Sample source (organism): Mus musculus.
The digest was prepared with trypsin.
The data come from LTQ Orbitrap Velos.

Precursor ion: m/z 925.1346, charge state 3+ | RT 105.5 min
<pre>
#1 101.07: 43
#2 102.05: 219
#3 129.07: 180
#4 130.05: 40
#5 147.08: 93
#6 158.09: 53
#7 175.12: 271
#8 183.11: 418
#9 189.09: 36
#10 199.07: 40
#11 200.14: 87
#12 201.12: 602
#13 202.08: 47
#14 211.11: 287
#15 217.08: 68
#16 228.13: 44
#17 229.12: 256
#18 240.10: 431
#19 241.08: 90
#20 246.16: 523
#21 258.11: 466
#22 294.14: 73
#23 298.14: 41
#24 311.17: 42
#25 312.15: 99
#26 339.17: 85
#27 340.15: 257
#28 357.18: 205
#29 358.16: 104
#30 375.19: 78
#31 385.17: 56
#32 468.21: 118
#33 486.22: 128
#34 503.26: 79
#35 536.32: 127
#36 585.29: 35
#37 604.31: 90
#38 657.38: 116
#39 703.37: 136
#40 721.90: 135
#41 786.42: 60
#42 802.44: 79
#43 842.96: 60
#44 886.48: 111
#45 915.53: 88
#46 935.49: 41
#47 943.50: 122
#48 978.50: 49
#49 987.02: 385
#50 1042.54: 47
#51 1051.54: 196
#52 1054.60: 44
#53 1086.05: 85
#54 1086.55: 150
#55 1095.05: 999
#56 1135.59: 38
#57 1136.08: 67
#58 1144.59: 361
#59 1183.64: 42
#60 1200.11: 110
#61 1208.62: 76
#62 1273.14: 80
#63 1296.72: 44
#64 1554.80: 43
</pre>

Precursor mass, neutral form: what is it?
The expression (m/z − 1.00728) × 3 evaluates to 2772.382 Da.

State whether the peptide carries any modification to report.
Modifications to report: none.

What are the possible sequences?
EVEQVSESNSIEELERLVVTGAEAR, 0.99

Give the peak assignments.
{"101.07": "imm Q", "102.05": "a1", "129.07": "int GA", "158.09": "y1-NH3", "175.12": "y1", "189.09": "int SE-CO", "199.07": "int SE-H2O", "200.14": "int QV-CO", "201.12": "a2", "202.08": "int SN", "211.11": "b2-H2O", "217.08": "int SE", "228.13": "int QV", "229.12": "b2", "240.10": "int EQ-H2O", "246.16": "y2", "258.11": "int EQ", "294.14": "y6-NH3 2+", "339.17": "int VEQ-H2O", "340.15": "b3-H2O", "357.18": "int VEQ", "358.16": "b3", "468.21": "b4-H2O", "486.22": "b4", "503.26": "y5", "536.32": "y10 2+", "585.29": "b5", "604.31": "y6", "657.38": "y12 2+", "703.37": "y7", "721.90": "y13 2+", "786.42": "y14 2+", "802.44": "y8", "842.96": "y15 2+", "886.48": "y16 2+", "915.53": "y9", "943.50": "y17 2+", "978.50": "y18-NH3 2+", "987.02": "y18 2+", "1042.54": "y19-H2O 2+", "1051.54": "y19 2+", "1054.60": "y10-NH3", "1086.05": "y20-H2O 2+", "1086.55": "y20-NH3 2+", "1095.05": "y20 2+", "1135.59": "y21-H2O 2+", "1136.08": "b20 2+", "1144.59": "y21 2+", "1183.64": "y11-NH3", "1200.11": "b22 2+", "1208.62": "y22 2+", "1273.14": "y23 2+", "1296.72": "y12-NH3"}

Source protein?
STE20-like serine/threonine-protein kinase (Slk, O54988), residues 638 to 662.

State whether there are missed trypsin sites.
1 missed: after R16.

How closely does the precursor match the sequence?
The m/z calculates to 925.1332, so the error is +1.5 ppm.

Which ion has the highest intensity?
The peak at m/z 1095.05 is y20 2+: the last 20 residues (SESNSIEELERLVVTGAEAR), charge 2+.